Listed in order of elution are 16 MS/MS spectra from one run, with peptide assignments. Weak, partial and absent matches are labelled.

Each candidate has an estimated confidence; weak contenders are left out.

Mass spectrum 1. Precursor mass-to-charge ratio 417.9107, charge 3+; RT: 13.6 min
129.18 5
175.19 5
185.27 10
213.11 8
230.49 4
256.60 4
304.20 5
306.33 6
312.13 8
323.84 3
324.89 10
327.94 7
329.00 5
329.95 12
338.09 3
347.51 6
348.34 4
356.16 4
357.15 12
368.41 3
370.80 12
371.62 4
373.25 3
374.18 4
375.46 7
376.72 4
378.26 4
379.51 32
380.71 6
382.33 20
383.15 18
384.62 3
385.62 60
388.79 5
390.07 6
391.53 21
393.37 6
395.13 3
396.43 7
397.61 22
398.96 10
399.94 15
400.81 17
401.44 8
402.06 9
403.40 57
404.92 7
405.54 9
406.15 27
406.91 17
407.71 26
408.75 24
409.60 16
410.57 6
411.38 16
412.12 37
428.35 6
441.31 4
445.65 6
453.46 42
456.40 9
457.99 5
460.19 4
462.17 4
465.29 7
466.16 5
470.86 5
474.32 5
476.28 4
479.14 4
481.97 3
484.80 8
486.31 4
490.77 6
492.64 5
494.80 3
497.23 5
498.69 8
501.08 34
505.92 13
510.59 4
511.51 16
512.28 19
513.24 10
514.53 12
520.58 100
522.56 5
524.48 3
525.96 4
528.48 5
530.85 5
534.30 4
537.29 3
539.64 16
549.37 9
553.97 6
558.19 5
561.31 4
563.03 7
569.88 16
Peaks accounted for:
175.19	y1
441.31	y3
512.28	y4
398.96	y6 2+
520.58	y8 2+
569.88	y9 2+
213.11	b2
370.80	b6 2+
539.64	b9 2+
456.40	y7 2+ or b4
412.12	parent-H2O 3+
Candidate: LVKDK(+57.02)VAEHR (confidence 0.35) / LVKD(+57.02)KVAEHR (confidence 0.25) / LVK(+57.02)DKVAEHR (confidence 0.15)

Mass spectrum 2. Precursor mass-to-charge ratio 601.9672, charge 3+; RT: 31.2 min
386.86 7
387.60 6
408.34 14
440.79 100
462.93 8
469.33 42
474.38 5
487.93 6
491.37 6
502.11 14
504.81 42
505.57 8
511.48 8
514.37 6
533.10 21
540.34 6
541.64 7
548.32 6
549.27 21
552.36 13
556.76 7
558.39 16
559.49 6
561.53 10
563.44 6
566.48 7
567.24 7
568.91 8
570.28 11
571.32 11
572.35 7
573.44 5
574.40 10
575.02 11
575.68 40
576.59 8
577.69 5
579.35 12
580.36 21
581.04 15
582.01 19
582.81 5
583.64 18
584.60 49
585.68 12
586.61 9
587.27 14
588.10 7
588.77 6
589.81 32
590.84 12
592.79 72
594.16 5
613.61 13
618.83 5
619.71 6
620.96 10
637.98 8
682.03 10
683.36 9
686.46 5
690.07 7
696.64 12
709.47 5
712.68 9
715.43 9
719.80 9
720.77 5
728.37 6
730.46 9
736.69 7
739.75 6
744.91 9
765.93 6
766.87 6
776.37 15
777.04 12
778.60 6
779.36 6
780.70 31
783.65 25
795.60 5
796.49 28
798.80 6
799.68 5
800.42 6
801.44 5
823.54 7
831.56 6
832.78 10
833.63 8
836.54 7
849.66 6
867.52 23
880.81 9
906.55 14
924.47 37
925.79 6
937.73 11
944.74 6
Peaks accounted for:
613.61	y7
783.65	y9
440.79	y10 2+
469.33	y11 2+
504.81	y12 2+
561.53	y13 2+
589.81	y14 2+
682.03	y16 2+
683.36	b8
796.49	b9
867.52	b10
924.47	b11
462.93	b11 2+
511.48	b12 2+
Candidate: TGP(+15.99)P(+15.99)GPSGIAGPP(+15.99)GPP(+15.99)GAAGK (confidence 0.30) / TGPP(+15.99)GP(+15.99)SGIAGPP(+15.99)GPP(+15.99)GAAGK (confidence 0.25)

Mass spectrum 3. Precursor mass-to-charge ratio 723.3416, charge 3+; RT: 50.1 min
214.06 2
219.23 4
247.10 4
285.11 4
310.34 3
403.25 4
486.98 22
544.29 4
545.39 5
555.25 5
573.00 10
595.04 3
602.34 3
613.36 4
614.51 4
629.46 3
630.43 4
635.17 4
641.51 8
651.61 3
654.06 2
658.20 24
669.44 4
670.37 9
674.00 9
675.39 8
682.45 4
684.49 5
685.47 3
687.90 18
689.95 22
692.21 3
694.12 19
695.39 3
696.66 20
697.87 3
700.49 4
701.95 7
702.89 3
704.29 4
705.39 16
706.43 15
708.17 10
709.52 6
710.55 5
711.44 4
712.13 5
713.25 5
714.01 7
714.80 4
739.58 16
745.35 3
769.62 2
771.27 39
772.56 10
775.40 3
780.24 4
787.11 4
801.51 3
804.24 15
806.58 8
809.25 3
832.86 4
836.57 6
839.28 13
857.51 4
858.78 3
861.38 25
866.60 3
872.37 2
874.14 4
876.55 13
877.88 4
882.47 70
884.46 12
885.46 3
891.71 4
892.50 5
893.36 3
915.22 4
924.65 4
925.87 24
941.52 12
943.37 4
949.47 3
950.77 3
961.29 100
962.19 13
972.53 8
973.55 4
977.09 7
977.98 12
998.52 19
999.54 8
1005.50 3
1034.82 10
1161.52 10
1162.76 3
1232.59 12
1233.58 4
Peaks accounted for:
972.53	y9
486.98	y9 2+
573.00	y11 2+
629.46	y12 2+
658.20	y13 2+
739.58	y14 2+
804.24	y15 2+
861.38	y16 2+
925.87	y17 2+
961.29	y18 2+
1034.82	y19 2+
247.10	b2
219.23	a2
973.55	y9 isotope
Candidate: VFAEN(+0.98)EYGIGDPGETRDAVK (confidence 0.70)

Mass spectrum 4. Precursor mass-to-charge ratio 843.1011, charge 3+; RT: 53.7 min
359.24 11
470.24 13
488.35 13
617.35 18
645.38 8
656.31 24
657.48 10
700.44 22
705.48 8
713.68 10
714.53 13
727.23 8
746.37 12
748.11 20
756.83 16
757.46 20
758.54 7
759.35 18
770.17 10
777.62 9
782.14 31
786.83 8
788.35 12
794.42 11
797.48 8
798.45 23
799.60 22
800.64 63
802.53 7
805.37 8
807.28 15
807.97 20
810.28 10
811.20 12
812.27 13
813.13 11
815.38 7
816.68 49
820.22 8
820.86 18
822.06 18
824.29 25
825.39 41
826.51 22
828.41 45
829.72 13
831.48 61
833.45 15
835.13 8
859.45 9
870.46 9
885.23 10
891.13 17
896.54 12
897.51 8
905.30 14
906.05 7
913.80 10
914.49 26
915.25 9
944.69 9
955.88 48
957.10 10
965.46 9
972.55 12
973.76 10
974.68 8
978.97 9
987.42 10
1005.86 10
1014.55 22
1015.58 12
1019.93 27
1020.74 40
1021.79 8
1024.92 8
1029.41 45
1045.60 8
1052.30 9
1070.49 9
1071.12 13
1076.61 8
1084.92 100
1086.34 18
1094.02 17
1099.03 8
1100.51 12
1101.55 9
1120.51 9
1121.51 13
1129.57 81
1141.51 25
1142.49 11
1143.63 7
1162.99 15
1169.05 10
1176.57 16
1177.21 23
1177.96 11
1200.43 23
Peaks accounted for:
359.24	y3
488.35	y4
617.35	y5
746.37	y6
859.45	y7
972.55	y8
757.46	y12 2+
822.06	y13 2+
914.49	y15 2+
978.97	y16 2+
1029.41	y17 2+
1094.02	y18 2+
1129.57	y19 2+
700.44	b6
828.41	b7
1014.55	b9
835.13	b14 2+
955.88	b16 2+
1020.74	b17 2+
1084.92	b18 2+
1177.21	b20 2+
470.24	b4 or y4-H2O
1015.58	b9 isotope
Candidate: LRAETEQGEQQRQ(+0.98)LLEEELAR (confidence 0.40) / LRAETEQGEQQ(+0.98)RQLLEEELAR (confidence 0.30) / LRAETEQGEQ(+0.98)QRQLLEEELAR (confidence 0.25)

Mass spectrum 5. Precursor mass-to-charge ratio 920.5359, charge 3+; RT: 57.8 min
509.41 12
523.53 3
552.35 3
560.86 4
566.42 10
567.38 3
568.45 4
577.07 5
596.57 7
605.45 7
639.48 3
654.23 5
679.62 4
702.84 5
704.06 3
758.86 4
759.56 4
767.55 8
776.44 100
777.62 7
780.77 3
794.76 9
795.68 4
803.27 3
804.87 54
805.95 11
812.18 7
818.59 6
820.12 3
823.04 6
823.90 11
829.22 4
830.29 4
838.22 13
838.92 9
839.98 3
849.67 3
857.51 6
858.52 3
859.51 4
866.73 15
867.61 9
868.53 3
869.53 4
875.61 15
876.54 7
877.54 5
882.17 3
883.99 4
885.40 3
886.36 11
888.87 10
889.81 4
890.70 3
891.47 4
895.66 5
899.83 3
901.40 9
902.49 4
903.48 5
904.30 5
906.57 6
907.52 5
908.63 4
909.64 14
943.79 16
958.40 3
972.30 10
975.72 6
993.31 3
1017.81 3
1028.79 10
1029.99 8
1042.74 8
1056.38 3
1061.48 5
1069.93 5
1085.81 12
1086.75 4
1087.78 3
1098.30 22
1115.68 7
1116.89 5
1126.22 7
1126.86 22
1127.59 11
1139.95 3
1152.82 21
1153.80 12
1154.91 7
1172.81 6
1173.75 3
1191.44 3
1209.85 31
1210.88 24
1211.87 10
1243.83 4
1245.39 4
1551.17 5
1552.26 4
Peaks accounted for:
509.41	y4
818.59	y7
1028.79	y9
1115.68	y10
1243.83	y11
1551.17	y14
776.44	y14 2+
639.48	b5
849.67	b7
1209.85	b11
866.73	b16 2+
1029.99	y9 isotope
1210.88	b11 isotope
1552.26	y14 isotope
Candidate: SK(+57.02)RPIPISTTAPPIQSPLPVIPHQK (confidence 0.25) / (+57.02)-SKRPIPISTTAPPIQSPLPVIPHQK (confidence 0.05)

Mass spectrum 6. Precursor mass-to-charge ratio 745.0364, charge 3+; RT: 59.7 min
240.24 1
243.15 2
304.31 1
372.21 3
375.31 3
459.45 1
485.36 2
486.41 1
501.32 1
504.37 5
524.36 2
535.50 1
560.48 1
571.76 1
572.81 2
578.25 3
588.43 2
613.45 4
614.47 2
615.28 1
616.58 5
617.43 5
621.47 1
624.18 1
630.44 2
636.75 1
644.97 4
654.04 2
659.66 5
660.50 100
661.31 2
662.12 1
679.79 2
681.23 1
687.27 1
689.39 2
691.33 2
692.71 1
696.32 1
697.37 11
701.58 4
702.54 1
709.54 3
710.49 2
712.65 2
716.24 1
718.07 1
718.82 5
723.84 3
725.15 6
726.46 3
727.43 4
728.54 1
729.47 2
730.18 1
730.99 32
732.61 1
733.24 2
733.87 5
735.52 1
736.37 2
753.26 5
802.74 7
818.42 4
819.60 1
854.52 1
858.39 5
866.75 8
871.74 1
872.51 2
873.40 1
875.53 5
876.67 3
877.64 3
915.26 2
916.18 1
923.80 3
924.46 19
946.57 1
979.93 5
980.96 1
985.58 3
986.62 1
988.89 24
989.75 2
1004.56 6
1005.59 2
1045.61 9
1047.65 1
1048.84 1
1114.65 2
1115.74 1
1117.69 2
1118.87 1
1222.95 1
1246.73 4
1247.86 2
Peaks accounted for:
689.39	y5
818.42	y6
524.36	y8 2+
588.43	y9 2+
709.54	y11 2+
866.75	y14 2+
924.46	y15 2+
988.89	y16 2+
697.37	y17 3+
630.44	b5
729.47	b6
819.60	y6 isotope
Candidate: (+43.01)-TLEDQVSELKTKEEEQQR (confidence 0.85)
Formula: C91H153N27O38; Monoisotopic mass: 2232.0870 Da; Bonds covered: 11 of 17

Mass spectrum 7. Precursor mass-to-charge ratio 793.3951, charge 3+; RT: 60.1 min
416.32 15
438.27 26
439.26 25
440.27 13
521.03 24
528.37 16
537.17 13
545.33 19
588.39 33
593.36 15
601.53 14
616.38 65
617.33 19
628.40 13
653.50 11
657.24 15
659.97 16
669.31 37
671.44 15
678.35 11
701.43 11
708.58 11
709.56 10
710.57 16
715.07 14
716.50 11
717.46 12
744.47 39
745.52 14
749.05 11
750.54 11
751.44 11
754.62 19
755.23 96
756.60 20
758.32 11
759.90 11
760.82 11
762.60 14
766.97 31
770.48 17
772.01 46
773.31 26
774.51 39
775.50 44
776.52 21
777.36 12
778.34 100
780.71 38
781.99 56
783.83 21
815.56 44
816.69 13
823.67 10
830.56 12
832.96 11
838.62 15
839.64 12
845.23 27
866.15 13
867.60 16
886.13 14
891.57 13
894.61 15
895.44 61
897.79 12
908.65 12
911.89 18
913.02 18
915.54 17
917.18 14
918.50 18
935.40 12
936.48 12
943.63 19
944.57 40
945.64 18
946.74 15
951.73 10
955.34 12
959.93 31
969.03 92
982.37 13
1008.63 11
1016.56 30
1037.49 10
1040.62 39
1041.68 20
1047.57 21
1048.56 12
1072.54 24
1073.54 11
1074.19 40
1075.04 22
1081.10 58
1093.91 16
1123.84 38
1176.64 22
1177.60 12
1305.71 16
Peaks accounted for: no assignments
Candidate: unknown

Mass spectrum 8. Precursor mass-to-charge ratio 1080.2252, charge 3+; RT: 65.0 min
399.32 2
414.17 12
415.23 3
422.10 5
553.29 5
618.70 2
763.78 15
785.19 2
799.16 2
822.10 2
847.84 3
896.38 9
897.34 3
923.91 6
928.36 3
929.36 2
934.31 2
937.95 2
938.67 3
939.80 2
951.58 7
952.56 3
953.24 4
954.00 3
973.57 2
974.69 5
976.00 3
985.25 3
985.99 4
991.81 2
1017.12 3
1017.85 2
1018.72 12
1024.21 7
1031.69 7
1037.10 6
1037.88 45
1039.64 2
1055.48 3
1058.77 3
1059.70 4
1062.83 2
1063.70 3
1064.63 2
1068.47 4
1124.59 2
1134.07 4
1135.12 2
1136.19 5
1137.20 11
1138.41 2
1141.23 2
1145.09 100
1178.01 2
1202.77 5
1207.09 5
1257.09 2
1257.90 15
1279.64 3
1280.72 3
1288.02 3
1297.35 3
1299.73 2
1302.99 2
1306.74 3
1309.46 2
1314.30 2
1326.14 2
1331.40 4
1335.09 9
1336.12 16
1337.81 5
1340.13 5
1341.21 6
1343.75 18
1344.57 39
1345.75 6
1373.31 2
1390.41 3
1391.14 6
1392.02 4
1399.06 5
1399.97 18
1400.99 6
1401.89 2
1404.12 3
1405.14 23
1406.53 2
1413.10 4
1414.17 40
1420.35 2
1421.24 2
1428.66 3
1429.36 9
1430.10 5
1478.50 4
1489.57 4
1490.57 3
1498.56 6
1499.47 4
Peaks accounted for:
414.17	y4
973.57	y10
1145.09	y24 2+
763.78	y24 3+
1343.75	y28 2+
1399.97	y29 2+
1478.50	y31 2+
553.29	b6
951.58	b10
1405.14	b30-NH3 2+
896.38	y28 3+ or y19-NH3 2+
415.23	y4 isotope
952.56	b10 isotope
Candidate: EGPVGLP(+15.99)GIDGRP(+15.99)GPIGPAGPRGEAGNIGFP(+15.99)GPK (confidence 0.35)

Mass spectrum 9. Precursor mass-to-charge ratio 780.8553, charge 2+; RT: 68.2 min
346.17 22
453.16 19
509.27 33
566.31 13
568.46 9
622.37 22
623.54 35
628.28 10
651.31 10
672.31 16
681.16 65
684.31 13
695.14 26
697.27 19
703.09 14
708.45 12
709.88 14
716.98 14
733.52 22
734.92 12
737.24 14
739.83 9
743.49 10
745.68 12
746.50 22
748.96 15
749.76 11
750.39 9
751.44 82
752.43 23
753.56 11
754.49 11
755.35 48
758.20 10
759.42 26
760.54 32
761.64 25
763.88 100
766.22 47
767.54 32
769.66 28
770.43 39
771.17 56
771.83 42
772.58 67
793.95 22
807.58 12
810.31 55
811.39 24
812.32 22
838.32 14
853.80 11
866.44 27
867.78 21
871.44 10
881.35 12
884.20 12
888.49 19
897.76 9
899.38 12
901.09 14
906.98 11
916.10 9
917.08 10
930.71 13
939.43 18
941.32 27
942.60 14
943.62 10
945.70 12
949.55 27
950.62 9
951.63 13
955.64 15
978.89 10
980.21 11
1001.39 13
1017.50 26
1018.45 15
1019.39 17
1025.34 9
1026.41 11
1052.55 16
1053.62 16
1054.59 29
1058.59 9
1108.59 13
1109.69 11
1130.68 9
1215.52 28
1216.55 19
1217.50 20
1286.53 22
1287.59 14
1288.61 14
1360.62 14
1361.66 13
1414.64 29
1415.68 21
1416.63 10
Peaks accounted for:
346.17	y3
509.27	y4
622.37	y5
751.44	y6
866.44	y7
1108.59	y9
623.54	y10 2+
1360.62	y11
681.16	y11 2+
453.16	b4
566.31	b5
810.31	b7
939.43	b8
1052.55	b9
1215.52	b10
1286.53	b11
1414.64	b12
771.83	parent-H2O 2+
752.43	y6 isotope
811.39	b7 isotope
1109.69	y9 isotope
1216.55	b10 isotope
1287.59	b11 isotope
1361.66	y11 isotope
1415.68	b12 isotope
Candidate: SIDDLEDELYAQK and a sodium ion in place of a proton (+21.982 Da), position not fixed by the fragments (confidence 0.90)

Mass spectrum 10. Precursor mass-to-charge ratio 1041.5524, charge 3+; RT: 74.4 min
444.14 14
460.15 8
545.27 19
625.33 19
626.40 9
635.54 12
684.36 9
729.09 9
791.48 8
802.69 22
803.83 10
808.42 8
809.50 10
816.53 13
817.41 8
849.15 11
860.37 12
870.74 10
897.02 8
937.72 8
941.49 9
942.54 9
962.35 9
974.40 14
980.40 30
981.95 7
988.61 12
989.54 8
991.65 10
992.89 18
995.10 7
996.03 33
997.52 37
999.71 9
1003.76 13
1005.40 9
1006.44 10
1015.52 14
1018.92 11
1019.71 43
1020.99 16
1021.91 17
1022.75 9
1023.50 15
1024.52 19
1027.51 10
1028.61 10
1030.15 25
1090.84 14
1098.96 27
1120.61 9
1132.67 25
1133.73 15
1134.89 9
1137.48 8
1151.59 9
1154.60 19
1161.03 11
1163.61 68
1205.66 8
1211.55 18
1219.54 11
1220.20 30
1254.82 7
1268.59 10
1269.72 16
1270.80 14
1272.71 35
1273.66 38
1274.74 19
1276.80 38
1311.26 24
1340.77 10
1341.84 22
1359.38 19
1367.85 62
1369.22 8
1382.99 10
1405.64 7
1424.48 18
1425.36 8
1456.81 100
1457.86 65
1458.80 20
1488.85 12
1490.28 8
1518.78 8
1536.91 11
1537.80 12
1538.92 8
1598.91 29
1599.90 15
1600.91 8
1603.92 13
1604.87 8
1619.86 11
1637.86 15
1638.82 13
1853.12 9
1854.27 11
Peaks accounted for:
1132.67	y10
1269.72	y11
635.54	y11 2+
1005.40	y17 2+
1098.96	y19 2+
1163.61	y20 2+
1220.20	y21 2+
1276.80	y22 2+
1405.64	y24 2+
980.40	y25 3+
684.36	b6
1027.51	b9
996.03	b17 2+
1161.03	b20 2+
1254.82	b22 2+
1311.26	b23 2+
1367.85	b24 2+
1488.85	b26 2+
1028.61	y9-NH3
1133.73	y10 isotope
1270.80	y11 isotope
Candidate: LAEQELIETSERVQ(+0.98)LLHSQNTSLINQK (confidence 0.70) / LAEQELIETSERVQLLHSQN(+0.98)TSLINQK (confidence 0.10)

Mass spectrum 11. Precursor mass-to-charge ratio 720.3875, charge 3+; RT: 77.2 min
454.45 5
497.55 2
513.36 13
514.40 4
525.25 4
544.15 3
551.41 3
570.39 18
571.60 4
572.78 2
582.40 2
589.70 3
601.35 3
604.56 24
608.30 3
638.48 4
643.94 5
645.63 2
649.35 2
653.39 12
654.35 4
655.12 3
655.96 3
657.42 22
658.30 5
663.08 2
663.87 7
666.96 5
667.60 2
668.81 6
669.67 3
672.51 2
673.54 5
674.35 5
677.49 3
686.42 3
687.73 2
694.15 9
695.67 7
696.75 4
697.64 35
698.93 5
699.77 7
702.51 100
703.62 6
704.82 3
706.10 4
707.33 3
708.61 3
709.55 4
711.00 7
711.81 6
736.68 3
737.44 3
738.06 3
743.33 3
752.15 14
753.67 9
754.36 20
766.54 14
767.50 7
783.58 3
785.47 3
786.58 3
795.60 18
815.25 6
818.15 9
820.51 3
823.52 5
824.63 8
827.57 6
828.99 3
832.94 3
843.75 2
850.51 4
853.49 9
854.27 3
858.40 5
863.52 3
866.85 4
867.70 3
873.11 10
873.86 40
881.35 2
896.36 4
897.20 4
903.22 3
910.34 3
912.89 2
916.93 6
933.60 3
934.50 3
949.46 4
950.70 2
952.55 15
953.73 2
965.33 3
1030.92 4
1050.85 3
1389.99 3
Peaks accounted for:
513.36	y5
570.39	y6
657.42	y7
827.57	y9
604.56	y13 2+
697.64	y15 2+
754.36	y16 2+
818.15	y18 2+
853.49	y19 2+
582.40	b7
653.39	b8
766.54	b9
823.52	b10
952.55	b11
752.15	b17 2+
795.60	b18 2+
514.40	y5 isotope
654.35	b8 isotope
658.30	y7 isotope
767.50	b9 isotope
953.73	b11 isotope
Candidate: GLP(+15.99)GIAGALGEP(+15.99)GPLGISGPP(+15.99)GAR (confidence 0.65)

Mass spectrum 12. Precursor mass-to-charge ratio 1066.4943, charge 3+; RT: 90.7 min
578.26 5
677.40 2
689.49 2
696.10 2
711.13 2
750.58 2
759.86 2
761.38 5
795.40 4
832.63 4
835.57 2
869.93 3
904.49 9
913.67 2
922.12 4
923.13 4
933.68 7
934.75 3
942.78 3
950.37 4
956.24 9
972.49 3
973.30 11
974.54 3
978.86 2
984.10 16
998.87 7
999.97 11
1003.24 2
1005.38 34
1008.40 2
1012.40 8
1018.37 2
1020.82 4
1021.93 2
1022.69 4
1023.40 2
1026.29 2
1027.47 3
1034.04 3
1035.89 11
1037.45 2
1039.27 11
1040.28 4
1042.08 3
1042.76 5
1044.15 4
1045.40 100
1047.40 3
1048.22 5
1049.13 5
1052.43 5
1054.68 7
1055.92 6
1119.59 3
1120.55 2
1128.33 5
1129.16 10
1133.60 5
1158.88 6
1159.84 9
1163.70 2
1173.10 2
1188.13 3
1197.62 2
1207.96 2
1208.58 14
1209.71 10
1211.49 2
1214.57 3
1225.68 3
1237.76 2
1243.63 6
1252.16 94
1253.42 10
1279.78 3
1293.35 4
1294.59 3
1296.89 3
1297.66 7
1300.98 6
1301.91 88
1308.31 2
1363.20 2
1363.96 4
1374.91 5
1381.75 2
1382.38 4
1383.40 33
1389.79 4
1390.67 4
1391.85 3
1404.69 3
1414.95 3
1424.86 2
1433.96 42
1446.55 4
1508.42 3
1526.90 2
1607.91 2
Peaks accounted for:
761.38	y6
1133.60	y10
1390.67	y12
973.30	y18 2+
956.24	y25 3+
1045.40	y19-H2O 2+ or y9-NH3
1391.85	y12 isotope
Candidate: AIM(+15.99)TYVSC(+57.02)FYHAFAGAEQAETAANRIC(+57.02)K isolated at M+1 (confidence 0.60)

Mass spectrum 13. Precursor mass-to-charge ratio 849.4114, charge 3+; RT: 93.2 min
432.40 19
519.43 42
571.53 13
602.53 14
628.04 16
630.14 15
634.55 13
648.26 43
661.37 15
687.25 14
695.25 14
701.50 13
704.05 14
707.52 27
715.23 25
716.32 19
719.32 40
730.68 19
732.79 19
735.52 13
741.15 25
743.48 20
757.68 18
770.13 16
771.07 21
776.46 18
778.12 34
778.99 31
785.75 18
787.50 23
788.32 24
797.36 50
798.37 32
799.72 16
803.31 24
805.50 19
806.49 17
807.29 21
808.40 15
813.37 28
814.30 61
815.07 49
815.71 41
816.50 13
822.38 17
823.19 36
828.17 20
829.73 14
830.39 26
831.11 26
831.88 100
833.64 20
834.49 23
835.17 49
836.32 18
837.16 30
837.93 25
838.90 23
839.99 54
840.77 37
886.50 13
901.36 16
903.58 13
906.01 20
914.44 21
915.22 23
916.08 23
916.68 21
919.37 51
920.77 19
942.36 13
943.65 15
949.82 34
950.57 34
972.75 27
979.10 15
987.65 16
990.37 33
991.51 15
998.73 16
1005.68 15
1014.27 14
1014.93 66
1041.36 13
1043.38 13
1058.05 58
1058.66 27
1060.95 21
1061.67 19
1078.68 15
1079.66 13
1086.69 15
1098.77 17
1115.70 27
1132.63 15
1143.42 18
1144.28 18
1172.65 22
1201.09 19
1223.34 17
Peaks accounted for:
648.26	y8
719.32	y9
919.37	y11
990.37	y12
602.53	y15 2+
776.46	b7
743.48	b14 2+
814.30	b16 2+
914.44	b18 2+
949.82	b19 2+
1014.93	b20 2+
1058.05	b21 2+
1086.69	b22 2+
901.36	y11-H2O
991.51	y12 isotope
Candidate: (+57.02)-SSMKTLAYLFSGAAAAAEAESGGGGGK (confidence 0.35) / SSMK(+57.02)TLAYLFSGAAAAAEAESGGGGGK (confidence 0.20) / SSM(+57.02)KTLAYLFSGAAAAAEAESGGGGGK (confidence 0.10)

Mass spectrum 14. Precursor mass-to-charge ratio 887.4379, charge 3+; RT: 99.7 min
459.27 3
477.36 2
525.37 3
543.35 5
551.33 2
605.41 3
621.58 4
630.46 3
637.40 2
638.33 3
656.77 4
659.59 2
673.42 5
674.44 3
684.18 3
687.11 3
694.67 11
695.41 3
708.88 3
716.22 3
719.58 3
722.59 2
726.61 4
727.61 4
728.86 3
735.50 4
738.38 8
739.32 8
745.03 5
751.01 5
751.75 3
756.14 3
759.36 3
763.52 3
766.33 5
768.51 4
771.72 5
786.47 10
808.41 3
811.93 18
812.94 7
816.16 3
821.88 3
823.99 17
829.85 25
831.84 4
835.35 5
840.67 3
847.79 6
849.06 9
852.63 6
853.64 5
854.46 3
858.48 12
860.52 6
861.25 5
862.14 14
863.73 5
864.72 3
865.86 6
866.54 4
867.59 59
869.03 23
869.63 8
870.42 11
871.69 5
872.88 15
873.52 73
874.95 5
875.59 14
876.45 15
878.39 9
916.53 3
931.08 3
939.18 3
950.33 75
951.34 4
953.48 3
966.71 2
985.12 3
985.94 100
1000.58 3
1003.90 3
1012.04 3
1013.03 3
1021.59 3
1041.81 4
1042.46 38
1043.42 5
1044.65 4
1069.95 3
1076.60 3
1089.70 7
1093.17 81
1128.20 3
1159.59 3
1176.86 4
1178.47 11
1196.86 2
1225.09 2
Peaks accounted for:
694.67	y17 2+
811.93	y19 2+
950.33	y21 2+
985.94	y22 2+
1042.46	y23 2+
1178.47	y25 2+
829.85	y26 3+
858.48	y27 3+
477.36	b4
Candidate: SSMK(+43.01)TLAYLFSGAAAAAEAESGGGGGKK (confidence 0.20) / (+43.01)-SSMKTLAYLFSGAAAAAEAESGGGGGKK (confidence 0.15)

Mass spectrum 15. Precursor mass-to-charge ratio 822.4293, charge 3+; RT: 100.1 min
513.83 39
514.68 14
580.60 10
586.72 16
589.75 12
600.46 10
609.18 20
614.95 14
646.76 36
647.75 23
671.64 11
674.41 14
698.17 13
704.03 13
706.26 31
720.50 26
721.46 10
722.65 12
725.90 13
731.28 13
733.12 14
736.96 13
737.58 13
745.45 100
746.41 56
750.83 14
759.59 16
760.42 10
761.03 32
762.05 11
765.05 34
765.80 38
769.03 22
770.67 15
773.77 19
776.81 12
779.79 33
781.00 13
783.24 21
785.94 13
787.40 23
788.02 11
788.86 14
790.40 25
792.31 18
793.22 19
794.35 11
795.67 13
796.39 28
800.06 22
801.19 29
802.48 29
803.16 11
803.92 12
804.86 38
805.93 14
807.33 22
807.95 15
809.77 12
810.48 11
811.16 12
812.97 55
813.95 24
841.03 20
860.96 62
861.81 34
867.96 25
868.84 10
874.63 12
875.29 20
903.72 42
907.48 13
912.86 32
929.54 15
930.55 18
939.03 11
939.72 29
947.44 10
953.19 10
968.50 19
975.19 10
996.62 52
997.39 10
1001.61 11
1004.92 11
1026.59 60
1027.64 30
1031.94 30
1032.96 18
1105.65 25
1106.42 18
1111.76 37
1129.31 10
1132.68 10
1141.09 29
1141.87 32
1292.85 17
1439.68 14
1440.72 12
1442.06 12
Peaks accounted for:
745.45	y7
929.54	y9
1026.59	y10
513.83	y10 2+
761.03	y14 2+
867.96	y16 2+
903.72	y17 2+
939.03	y18 2+
996.62	y19 2+
1031.94	y20 2+
1105.65	y21 2+
1141.09	y22 2+
731.28	b8
646.76	b13 2+
1439.68	b14
720.50	b14 2+
769.03	b15 2+
860.96	b17 2+
1111.76	b22 2+
746.41	y7 isotope
1027.64	y10 isotope
1440.72	b14 isotope
Candidate: IAAFADAAVDPIDFPLAPAYAVPK plus a sodium ion in place of a proton (+21.982 Da), site not determined (confidence 0.90)

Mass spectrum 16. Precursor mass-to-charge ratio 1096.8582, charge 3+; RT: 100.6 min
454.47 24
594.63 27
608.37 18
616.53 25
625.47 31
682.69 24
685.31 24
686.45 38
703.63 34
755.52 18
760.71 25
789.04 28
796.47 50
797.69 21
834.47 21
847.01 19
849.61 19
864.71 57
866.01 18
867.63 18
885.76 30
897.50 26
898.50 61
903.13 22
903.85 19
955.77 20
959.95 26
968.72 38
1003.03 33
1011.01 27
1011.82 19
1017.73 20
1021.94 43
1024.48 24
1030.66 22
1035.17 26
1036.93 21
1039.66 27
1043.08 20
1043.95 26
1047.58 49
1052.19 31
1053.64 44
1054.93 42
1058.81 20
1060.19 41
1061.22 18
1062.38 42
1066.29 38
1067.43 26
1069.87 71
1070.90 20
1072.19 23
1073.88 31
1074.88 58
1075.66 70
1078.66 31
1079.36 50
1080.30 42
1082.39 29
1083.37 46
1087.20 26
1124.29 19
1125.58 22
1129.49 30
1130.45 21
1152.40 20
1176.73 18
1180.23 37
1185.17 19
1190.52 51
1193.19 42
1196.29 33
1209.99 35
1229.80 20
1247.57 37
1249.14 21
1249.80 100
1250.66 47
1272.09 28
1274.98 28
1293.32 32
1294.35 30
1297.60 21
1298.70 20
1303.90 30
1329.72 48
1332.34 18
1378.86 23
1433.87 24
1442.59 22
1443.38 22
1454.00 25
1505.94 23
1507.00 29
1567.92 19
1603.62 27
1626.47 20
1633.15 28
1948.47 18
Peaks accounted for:
608.37	y5
796.47	y7
897.50	y8
968.72	y9
1039.66	y10
1249.80	y12
625.47	y12 2+
1072.19	y19 2+
703.63	b7
1454.00	b13
1125.58	b20 2+
1247.57	b23 2+
1060.19	b19-H2O 2+
1332.34	b25-H2O 2+
903.85	b16-H2O 2+ or b9
1378.86	y13 or y25 2+
1250.66	y12 isotope
Candidate: GSLFQVASLQDC(+57.02)FLQ(+0.98)QSEPLAATSTGDFNR (confidence 0.50) / GSLFQVASLQDC(+57.02)FLQQ(+0.98)SEPLAATSTGDFNR (confidence 0.35)

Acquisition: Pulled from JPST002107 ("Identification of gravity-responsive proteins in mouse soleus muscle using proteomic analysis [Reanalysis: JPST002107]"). The biological material was derived from Mus musculus. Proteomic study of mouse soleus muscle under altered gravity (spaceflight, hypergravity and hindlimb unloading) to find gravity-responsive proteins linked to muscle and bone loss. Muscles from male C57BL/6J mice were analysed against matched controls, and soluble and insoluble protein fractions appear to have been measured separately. Digestion was done with trypsin. The instrument in this experiment was LTQ Orbitrap Elite; ions were fragmented by CID. MS2 resolution: low (0.5 m/z tolerance).